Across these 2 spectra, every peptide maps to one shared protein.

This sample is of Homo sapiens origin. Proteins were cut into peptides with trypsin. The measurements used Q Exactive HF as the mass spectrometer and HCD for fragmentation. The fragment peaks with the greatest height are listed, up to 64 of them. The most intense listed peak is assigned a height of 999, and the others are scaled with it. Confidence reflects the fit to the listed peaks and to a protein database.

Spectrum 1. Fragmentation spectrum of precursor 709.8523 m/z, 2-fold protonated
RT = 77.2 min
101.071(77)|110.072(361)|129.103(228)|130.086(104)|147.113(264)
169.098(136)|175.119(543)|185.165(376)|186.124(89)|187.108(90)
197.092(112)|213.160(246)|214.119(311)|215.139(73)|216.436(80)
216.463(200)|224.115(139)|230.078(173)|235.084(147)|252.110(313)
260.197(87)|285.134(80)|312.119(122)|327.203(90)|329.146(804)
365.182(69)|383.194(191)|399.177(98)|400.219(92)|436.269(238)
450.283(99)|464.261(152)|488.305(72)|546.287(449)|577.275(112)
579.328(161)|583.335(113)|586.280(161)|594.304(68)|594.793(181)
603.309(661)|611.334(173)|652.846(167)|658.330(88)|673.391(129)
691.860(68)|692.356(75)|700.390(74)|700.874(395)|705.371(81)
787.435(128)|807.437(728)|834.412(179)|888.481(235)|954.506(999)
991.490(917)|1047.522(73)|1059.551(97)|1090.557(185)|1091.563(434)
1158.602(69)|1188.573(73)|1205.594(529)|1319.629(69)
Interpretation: VNDVCTNGQDLIK
ID confidence: almost certain
Ion assignments: immonium Q = 101.071 | y1-H2O = 129.103 | y1-NH3 = 130.086 | y1 = 147.113 | a2 = 186.124 | b2-NH3 = 197.092 | b2 = 214.119 | y2 = 260.197 | b3-NH3 = 312.119 | b3 = 329.146 | y4 = 488.305 | y6 = 673.391 | y7 = 787.435 | y8 = 888.481 | y9 = 991.490 | y10 = 1090.557 | y11 = 1205.594 | y12 = 1319.629

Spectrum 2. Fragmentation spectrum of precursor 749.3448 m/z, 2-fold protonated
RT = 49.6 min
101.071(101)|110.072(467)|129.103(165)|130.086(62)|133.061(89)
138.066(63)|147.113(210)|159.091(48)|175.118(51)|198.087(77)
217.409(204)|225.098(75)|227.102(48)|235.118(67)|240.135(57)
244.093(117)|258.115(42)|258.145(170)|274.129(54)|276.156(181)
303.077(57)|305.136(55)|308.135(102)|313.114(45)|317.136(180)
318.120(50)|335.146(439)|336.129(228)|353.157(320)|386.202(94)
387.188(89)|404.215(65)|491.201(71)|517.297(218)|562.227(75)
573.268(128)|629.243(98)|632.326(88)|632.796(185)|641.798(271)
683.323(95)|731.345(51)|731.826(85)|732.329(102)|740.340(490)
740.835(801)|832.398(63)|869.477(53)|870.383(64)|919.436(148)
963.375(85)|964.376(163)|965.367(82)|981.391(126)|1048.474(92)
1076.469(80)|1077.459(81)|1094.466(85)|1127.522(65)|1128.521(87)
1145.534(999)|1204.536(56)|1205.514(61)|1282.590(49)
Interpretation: QSHPESAEDLQEK
ID confidence: almost certain
Ion assignments: a1 = 101.071 | immonium H = 110.072 | y1-H2O = 129.103 | y1-NH3 = 130.086 | y1 = 147.113 | b2-H2O = 198.087 | internal SH = 225.098 | internal PE = 227.102 | internal HP = 235.118 | y2-H2O = 258.145 | y2 = 276.156 | b3-H2O = 335.146 | b3-NH3 = 336.129 | b3 = 353.157 | y3-H2O = 386.202 | y3-NH3 = 387.188 | y3 = 404.215 | b9++ = 491.201 | y4 = 517.297 | b5-NH3 = 562.227 | y10++ = 573.268 | internal PESAED = 629.243 | y5 = 632.326 | y11-H2O++ = 632.796 | y11++ = 641.798 | parent-H2O++ = 740.340 | parent-NH3++ = 740.835 | y7 = 832.398 | y8 = 919.436 | b9-H2O = 963.375 | b9-NH3 = 964.376 | b9 = 981.391 | y9 = 1048.474 | b10-H2O = 1076.469 | b10-NH3 = 1077.459 | b10 = 1094.466 | y10-H2O = 1127.522 | y10-H2O 13C = 1128.521 | y10 = 1145.534 | b11-H2O = 1204.536 | b11-NH3 = 1205.514 | y11 = 1282.590

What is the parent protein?
Spectrin alpha chain, non-erythrocytic 1 (SPTAN1, Q13813).